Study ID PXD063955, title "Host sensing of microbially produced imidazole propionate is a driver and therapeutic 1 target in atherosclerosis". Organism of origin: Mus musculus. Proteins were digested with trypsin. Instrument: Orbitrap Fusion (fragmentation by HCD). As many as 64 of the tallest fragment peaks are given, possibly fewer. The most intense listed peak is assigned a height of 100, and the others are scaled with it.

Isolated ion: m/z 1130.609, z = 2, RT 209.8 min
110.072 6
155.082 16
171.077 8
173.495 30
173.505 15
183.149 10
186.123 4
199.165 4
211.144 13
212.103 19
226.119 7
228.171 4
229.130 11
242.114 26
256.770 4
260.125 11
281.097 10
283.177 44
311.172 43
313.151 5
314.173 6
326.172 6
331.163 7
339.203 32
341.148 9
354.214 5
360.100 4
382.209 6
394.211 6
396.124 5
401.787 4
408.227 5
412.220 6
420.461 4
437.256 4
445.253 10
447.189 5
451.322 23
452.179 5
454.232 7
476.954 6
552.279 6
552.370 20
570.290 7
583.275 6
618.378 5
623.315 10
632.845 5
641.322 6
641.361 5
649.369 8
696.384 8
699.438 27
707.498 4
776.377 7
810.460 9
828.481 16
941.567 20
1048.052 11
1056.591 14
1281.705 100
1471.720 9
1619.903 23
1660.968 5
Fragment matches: 451.322: y1 +K(tmtpro); 552.370: y2 +T; 699.438: y3 +F; 828.481: y4 +E; 941.567: y5 +L; 1056.591: y6 +D; 1281.705: y8 +PQ; 1619.903: y11 +PLQ; 810.460: y11++; 260.125: b3 +TSA; 331.163: b4 +A; 641.322: b8; 696.384: y9-H2O++; 171.077: b2-H2O; 242.114: b3-H2O; 313.151: b4-H2O; 623.315: b8-H2O; 155.082: int PG; 183.149: int PL-CO; 211.144: int PL; 212.103: int PGG; 226.119: int QP; 311.172: int PGGV; 339.203: int PLQ; 341.148: int PQD; 408.227: int PGGVP; 454.232: int PQDL; 583.275: int PQDLE
Likeliest peptide: TSAAPGGVPLQPQDLEFTK(tmtpro), 0.99
Modified residues: a TMTpro tag on K19; Elemental formula: C95[13C]7H163N23[15N]2O32; Bonds covered: 10 of 18; From protein: Cytochrome b-c1 complex subunit 2, mitochondrial (Uqcrc2, Q9DB77); Position in protein: 24-42; Taxon: Mus musculus